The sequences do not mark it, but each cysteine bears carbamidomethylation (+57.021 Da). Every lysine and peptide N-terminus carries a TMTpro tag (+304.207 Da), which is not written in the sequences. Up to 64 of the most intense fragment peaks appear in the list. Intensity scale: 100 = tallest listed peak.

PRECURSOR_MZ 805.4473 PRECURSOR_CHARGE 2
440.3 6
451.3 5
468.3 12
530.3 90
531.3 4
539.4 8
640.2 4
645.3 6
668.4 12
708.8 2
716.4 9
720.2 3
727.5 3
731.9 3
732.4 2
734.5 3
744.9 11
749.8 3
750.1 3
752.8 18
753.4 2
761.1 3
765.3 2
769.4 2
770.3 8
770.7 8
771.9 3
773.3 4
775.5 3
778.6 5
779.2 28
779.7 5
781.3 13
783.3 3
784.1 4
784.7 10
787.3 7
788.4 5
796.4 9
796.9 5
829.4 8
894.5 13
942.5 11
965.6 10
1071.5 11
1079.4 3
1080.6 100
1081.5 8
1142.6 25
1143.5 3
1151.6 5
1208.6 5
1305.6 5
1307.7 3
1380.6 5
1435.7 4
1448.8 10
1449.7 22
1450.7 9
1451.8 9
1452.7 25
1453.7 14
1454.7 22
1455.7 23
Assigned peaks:
440.3: a1
468.3: b1
530.3: y5
531.3: y5 isotope
539.4: b2
645.3: y6
668.4: b3
716.4: y7
753.4: a4
781.3: b4
796.4: parent-H2O^2
829.4: y8
894.5: b5
942.5: y9
965.6: b6
1071.5: y10
1080.6: b7
1081.5: b7 isotope
1142.6: y11
1143.5: y11 isotope
1151.6: b8
1208.6: b9
1307.7: b10
1435.7: b11
Match: YAELLADAGVQR
Conf.: 0.99
Also possible: none found
Mods: only the fixed ones
Calculated monoisotopic mass: 1608.8796 Da
Error: +0.3 ppm
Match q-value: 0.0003
Protein: Ribosomal RNA small subunit methyltransferase G (rsmG, A0A291QC41)
Organism: Streptomyces formicae
Precursor neutral mass: 1608.880 Da
Residues whose order the peaks leave open: none

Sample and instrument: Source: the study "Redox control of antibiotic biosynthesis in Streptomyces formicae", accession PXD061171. The material is from Streptomyces formicae. Conditions of this sample: material: whole-cell biomass; medium: SFM agar; time: 5 days growth. Digested with trypsin. Instrument: Orbitrap Eclipse, CID. Fragment masses are of low resolution, good to about 0.5 m/z.